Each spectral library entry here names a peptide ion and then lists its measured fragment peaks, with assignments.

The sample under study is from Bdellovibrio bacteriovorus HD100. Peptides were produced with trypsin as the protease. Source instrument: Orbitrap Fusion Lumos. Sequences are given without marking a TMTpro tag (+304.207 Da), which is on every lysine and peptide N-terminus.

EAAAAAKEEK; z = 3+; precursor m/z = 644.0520
-----
226.8122 Th, 7
226.8287 Th, 14
230.1700 Th, 24
232.1767 Th, 4
233.1796 Th, 6
305.2144 Th, 12 <cleaved tag>
388.2881 Th, 8
406.2621 Th, 5 <a1>
434.2575 Th, 28 <b1>
451.3202 Th, 18 <y1>
505.2946 Th, 15 <b2>
571.3583 Th, 7 <y4^2>
576.3315 Th, 22 <b3>
580.3638 Th, 13 <y2>
611.3766 Th, 10 <b7^2>
642.3944 Th, 8 <y6^2>
647.3684 Th, 19 <b4>
675.8962 Th, 14 <b8^2>
677.9124 Th, 9 <y7^2>
709.4057 Th, 17 <y3>
713.4344 Th, 9 <y8^2>
718.4062 Th, 17 <b5>
740.4185 Th, 12 <b9^2>
748.9505 Th, 18 <y9^2>
789.4409 Th, 10 <b6>
850.9937 Th, 20
885.0089 Th, 72
886.0070 Th, 78
888.0148 Th, 100
901.0131 Th, 4
902.5153 Th, 5
1054.6212 Th, 3
1125.6296 Th, 5
1128.6541 Th, 4
1141.7081 Th, 5 <y4>
1193.6746 Th, 4
1195.6790 Th, 3
1196.6849 Th, 3
1199.7043 Th, 4
1212.7394 Th, 7 <y5>
1283.7817 Th, 5 <y6>
1324.7096 Th, 3
1336.7402 Th, 3
1341.7666 Th, 3
1342.7578 Th, 4
1354.8159 Th, 4 <y7>
1465.7987 Th, 3
1471.8032 Th, 3
1536.8353 Th, 5
1539.8362 Th, 4
1542.8569 Th, 3
1543.8568 Th, 4
1544.8707 Th, 4
1545.8558 Th, 7
1590.8572 Th, 3
1591.8589 Th, 4
1593.8569 Th, 5
1607.8716 Th, 28
1611.8737 Th, 24
1613.8909 Th, 20
1615.8959 Th, 20
1617.9034 Th, 22
1619.9052 Th, 29
1621.9067 Th, 18
-----
Assignment confidence: very high, 99%

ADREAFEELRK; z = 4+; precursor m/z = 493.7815
-----
226.8150 Th, 20
226.8312 Th, 10
230.1696 Th, 8
252.8025 Th, 3
253.1641 Th, 3
255.1077 Th, 4
270.1921 Th, 4
288.2025 Th, 14
295.6998 Th, 2 <y2-17^2>
305.2139 Th, 36 <cleaved tag>
310.1956 Th, 6
323.2246 Th, 21
324.1928 Th, 10 <b3^2>
336.1851 Th, 6
360.7555 Th, 66 <y3^2>
373.6999 Th, 5
376.2505 Th, 10 <b1>
388.2874 Th, 26
404.2823 Th, 9
425.2765 Th, 11 <y4^2>
451.3197 Th, 42 <y1>
491.2783 Th, 21 <b2>
497.7678 Th, 18 <b6^2>
513.9400 Th, 100
548.2914 Th, 12
562.2881 Th, 36 <b7^2>
563.3310 Th, 16 <y6^2>
590.3932 Th, 14 <y2-17>
598.6510 Th, 12
598.8510 Th, 22 <y7^2>
598.9874 Th, 17
599.6548 Th, 13
604.3290 Th, 63
605.3303 Th, 71
612.8102 Th, 28
626.8089 Th, 58 <b8^2>
703.4772 Th, 5 <y3-17>
704.8370 Th, 4
705.3370 Th, 4
705.8392 Th, 6
740.3908 Th, 4
740.8868 Th, 4
759.3915 Th, 12 <b4-17>
770.4080 Th, 4
790.4142 Th, 6
794.4177 Th, 4
825.4218 Th, 45
827.4207 Th, 27
828.4302 Th, 39
831.4374 Th, 33
962.4342 Th, 4
964.4227 Th, 3
968.4480 Th, 3
1035.5514 Th, 4
1038.5692 Th, 3
1067.4894 Th, 4
1091.4701 Th, 5
1093.4747 Th, 6
1097.4943 Th, 4
1098.4902 Th, 5
1164.5970 Th, 5
1166.6138 Th, 5
1170.6191 Th, 4
1489.9180 Th, 3
-----
Assignment confidence: very high, 99%

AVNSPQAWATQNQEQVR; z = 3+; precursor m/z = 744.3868
-----
159.0914 Th, 36 <imm(W)>
175.1186 Th, 17 <y1>
226.1179 Th, 30 <int(PQ)>
226.1305 Th, 4
226.8181 Th, 44
258.1235 Th, 5 <int(AW)>
272.1711 Th, 38
274.1870 Th, 7 <y2>
286.1509 Th, 9
297.1557 Th, 7 <int(PQA)>
305.2143 Th, 6 <cleaved tag>
324.1932 Th, 6
329.6952 Th, 14
338.7009 Th, 14
364.7182 Th, 11
376.2500 Th, 15 <b1>
378.2212 Th, 9
386.7346 Th, 9
387.2277 Th, 8
395.7415 Th, 7
402.2451 Th, 9 <y3>
442.2523 Th, 11
442.7468 Th, 5
451.2554 Th, 19
475.3191 Th, 22 <b2>
478.2604 Th, 5
483.2352 Th, 4 <int(PQAW)>
486.7742 Th, 20
508.7958 Th, 5
531.2877 Th, 8 <y4>
579.8151 Th, 8
589.3625 Th, 40 <b3>
615.3326 Th, 8
647.3812 Th, 4
648.3994 Th, 10 <a4>
658.3842 Th, 22 <b4-18>
659.3430 Th, 13 <y5>
675.3948 Th, 5
676.3204 Th, 5
676.3938 Th, 100 <b4>
717.3781 Th, 5
742.3647 Th, 5
756.3580 Th, 5 <y6-17>
773.3871 Th, 29 <y6>
873.5096 Th, 4 <a6>
884.4229 Th, 8 <y7-17>
901.4467 Th, 15 <y7>
901.5119 Th, 9 <b6>
944.5432 Th, 5 <a7>
955.5189 Th, 5 <b7-17>
972.5411 Th, 46 <b7>
985.4715 Th, 5 <y8-17>
1002.4937 Th, 53 <y8>
1038.5034 Th, 5
1055.5201 Th, 11 <y9-18>
1056.5074 Th, 9 <y9-17>
1073.5292 Th, 59 <y9>
1073.6613 Th, 4
1241.6025 Th, 4 <y10-18>
1242.5881 Th, 5 <y10-17>
1259.6097 Th, 34 <y10>
1330.6371 Th, 21 <y11>
1332.6013 Th, 5
1458.6941 Th, 4 <y12>
-----
Assignment confidence: very high, 99%

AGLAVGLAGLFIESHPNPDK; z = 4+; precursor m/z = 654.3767
-----
212.1031 Th, 4 <int(PN)>
225.0981 Th, 3 <int(SH)>
226.8138 Th, 7
226.8301 Th, 6
228.1343 Th, 2 <int(AVG)>
230.1700 Th, 3
233.1650 Th, 3 <int(LF-28)>
242.1495 Th, 6 <int(GLA)>
261.1590 Th, 4 <int(LF)>
299.1702 Th, 3 <int(GLAG)>
305.2139 Th, 4 <cleaved tag>
309.2003 Th, 11
318.1808 Th, 6 <int(GLF)>
336.1295 Th, 3 <int(ESH-18)>
354.1398 Th, 3 <int(ESH)>
358.7347 Th, 16
376.2510 Th, 4 <b1>
387.2452 Th, 34
433.2721 Th, 7 <b2>
437.7509 Th, 4 <y5^2>
443.7867 Th, 14
451.3198 Th, 19 <y1>
467.2236 Th, 3 <int(IESH)>
479.3055 Th, 7
497.2748 Th, 4 <y6-18^2>
506.2806 Th, 6 <y6^2>
507.8160 Th, 4
518.3618 Th, 5 <a3>
546.3563 Th, 33 <b3>
549.7959 Th, 8 <y7^2>
566.3466 Th, 3 <y2>
586.2968 Th, 6
589.3988 Th, 4 <a4>
596.2810 Th, 3
614.3196 Th, 10 <y8^2>
617.3932 Th, 89 <b4>
663.3984 Th, 39 <y3>
670.8582 Th, 14 <y9^2>
693.3696 Th, 4
716.4612 Th, 21 <b5>
744.3923 Th, 24 <y10^2>
756.4019 Th, 6
772.4797 Th, 5
773.4827 Th, 100 <b6>
777.4403 Th, 9 <y4>
800.9368 Th, 6 <y11^2>
829.4449 Th, 25 <y12^2>
864.9638 Th, 15 <y13^2>
874.4933 Th, 65 <y5>
886.5636 Th, 5 <b7>
901.0221 Th, 1
950.0176 Th, 4 <y15^2>
957.6014 Th, 2 <b8>
995.4917 Th, 2
1011.5540 Th, 2 <y6>
1014.6227 Th, 6 <b9>
1025.5577 Th, 1
1098.5859 Th, 3 <y7>
1227.6189 Th, 3 <y8>
1326.6383 Th, 1
1496.7418 Th, 1
1497.7368 Th, 1
1499.7496 Th, 2
1503.7592 Th, 1
-----
Assignment confidence: very high, 99%